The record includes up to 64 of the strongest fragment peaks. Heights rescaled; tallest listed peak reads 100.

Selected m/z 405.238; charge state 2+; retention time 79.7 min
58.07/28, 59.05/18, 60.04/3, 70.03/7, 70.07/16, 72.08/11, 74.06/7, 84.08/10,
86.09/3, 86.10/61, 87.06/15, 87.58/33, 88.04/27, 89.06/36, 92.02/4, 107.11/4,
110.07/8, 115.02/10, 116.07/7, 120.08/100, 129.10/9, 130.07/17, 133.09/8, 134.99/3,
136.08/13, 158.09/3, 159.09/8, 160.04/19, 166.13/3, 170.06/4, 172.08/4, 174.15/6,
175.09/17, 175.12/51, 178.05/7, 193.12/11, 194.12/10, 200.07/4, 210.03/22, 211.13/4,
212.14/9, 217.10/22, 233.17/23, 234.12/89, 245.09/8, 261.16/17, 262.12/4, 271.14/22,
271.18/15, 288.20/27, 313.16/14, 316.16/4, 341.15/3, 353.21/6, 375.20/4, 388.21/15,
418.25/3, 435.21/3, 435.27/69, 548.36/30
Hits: {"GFGLLFR": "50%"}
What each peak is:
y1: 175.12
y3: 435.27
y4: 548.36
b3: 262.12
b4: 375.20
y1-NH3: 158.09
y3-NH3: 418.25
a3: 234.12
int LF-CO: 233.17
int LF: 261.16
imm L/I: 86.10
imm F: 120.08

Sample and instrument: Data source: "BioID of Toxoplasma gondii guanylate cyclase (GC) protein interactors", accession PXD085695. Material from Toxoplasma gondii RH was analysed. Experimental condition: strain: RH; material: tachyzoites (purified from human foreskin fibroblasts); treatment: biotin 160 µM; time: 18 h; medium: D10 medium on human foreskin fibroblasts; extract: streptavidin pull-down of biotinylated proteins, on-bead trypsin digest. The proteins had been digested by trypsin. Which instrument? Q Exactive.